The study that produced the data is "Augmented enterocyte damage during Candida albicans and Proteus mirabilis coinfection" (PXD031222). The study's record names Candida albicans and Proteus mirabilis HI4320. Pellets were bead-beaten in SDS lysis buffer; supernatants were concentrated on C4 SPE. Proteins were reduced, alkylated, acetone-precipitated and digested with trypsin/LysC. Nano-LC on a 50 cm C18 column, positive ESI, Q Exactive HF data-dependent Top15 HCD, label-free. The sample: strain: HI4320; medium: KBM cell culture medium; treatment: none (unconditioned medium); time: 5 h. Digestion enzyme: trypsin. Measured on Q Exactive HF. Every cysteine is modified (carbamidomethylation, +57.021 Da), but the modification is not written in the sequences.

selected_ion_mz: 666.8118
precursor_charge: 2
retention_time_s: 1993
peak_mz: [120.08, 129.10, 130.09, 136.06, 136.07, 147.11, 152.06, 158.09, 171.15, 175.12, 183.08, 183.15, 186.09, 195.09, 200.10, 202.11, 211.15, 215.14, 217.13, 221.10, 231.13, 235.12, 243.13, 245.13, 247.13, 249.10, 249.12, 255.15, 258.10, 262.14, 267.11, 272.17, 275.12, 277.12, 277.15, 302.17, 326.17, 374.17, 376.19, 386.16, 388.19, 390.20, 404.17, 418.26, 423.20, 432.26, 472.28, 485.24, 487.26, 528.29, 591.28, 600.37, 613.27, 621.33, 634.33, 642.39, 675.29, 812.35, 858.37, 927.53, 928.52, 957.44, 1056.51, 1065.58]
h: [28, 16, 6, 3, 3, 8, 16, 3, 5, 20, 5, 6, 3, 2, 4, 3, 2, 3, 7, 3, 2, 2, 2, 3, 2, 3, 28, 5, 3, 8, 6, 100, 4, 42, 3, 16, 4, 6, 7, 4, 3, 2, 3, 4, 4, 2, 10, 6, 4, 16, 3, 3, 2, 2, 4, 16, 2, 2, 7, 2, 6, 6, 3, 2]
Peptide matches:
1. FEVVNNENDPR, 99%
Formula: C56H85N17O21 | Calculated mass: 1331.6106 Da | Mass error: -1.2 ppm | Source protein: NADP-dependent malic enzyme (maeB, B4EY66) | Precursor neutral mass: 1331.609 Da | Order not fixed by the main ion series: F1-E2, N5-D9
What each peak is: 120.08: imm. F | 158.09: y1-NH3+ | 175.12: y1+ | 249.12: a2+ | 255.15: y2-NH3+ | 272.17: y2+ | 277.12: b2+ | 376.19: b3+ | 858.37: y7+ | 957.44: y8+ | 1056.51: y9+